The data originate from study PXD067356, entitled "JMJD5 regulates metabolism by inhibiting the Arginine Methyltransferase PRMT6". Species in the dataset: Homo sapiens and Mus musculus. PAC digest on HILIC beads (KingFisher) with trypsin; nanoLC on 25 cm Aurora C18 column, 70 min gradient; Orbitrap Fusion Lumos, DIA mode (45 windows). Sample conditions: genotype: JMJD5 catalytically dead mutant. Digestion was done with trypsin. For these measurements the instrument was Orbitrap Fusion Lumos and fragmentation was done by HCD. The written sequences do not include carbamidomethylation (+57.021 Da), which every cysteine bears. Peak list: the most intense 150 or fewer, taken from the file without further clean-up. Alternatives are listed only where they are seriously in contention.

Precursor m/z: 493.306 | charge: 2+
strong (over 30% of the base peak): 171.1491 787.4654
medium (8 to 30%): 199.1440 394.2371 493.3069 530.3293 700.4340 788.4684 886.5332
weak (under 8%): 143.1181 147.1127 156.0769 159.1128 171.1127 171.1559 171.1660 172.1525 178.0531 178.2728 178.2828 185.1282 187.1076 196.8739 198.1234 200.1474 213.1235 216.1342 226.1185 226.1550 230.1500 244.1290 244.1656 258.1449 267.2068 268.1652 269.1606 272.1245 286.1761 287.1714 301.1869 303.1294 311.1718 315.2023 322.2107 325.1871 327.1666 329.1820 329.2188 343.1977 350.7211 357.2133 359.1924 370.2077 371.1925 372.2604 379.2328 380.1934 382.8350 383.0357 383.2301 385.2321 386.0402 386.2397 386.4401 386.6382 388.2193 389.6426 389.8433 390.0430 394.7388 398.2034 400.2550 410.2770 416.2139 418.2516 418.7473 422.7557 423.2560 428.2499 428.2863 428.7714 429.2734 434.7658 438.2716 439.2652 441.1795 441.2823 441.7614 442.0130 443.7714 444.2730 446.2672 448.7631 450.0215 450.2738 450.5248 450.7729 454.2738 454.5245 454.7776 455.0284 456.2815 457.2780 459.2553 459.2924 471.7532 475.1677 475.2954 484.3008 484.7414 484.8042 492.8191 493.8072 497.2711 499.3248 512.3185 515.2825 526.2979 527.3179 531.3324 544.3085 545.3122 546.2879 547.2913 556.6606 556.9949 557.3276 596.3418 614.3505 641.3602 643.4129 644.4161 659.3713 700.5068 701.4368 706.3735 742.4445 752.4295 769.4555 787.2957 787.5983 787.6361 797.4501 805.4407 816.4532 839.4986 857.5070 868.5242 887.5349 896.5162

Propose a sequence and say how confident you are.
VVSGIASKPK
Posterior probability: 0.99

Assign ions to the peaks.
  143.1181 int. GI-CO
  147.1127 y1
  159.1128 int. VS-CO
  171.1127 int. GI
  171.1491 a2
  172.1525 a2 13C
  185.1282 int. IA
  187.1076 int. VS
  198.1234 int. SK-H2O
  199.1440 b2
  200.1474 b2 13C
  216.1342 int. SK
  226.1185 int. VSG-H2O
  226.1550 y2-H2O
  244.1290 int. VSG
  244.1656 y2
  258.1449 int. SGI
  268.1652 b3-H2O
  269.1606 int. ASK-H2O
  286.1761 b3
  287.1714 int. ASK
  315.2023 a4
  322.2107 y6²⁺
  325.1871 b4-H2O
  329.1820 int. SGIA
  343.1977 b4
  350.7211 y7²⁺
  357.2133 int. VSGI
  372.2604 y3
  385.2321 y8-H2O²⁺
  394.2371 y8²⁺
  394.7388 y8²⁺ 13C
  400.2550 int. IASK
  428.2863 a5
  434.7658 y9-H2O²⁺
  438.2716 b5-H2O
  441.2823 y4-H2O
  443.7714 y9²⁺
  444.2730 y9²⁺ 13C
  456.2815 b5
  459.2924 y4
  484.3008 parent-H2O²⁺
  484.8042 parent-H2O²⁺ 13C
  493.3069 parent²⁺
  493.8072 parent²⁺ 13C
  499.3248 a6
  512.3185 y5-H2O
  527.3179 b6
  530.3293 y5
  531.3324 y5 13C
  596.3418 b7-H2O
  614.3505 b7
  643.4129 y6
  644.4161 y6 13C
  700.4340 y7
  701.4368 y7 13C
  742.4445 b8
  769.4555 y8-H2O
  787.4654 y8
  788.4684 y8 13C
  839.4986 b9
  868.5242 y9-H2O
  886.5332 y9
  887.5349 y9 13C

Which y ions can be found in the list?
y1, y2, y3, y4, y5, y6, y7, y8 and y9.

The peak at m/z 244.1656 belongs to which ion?
That peak, m/z 244.1656, is y2: the last 2 residues (PK), charge 1+.

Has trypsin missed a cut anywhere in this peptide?
None present.

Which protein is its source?
Disks large-associated protein 5 (DLGAP5, Q15398, Homo sapiens), residues 554 to 563.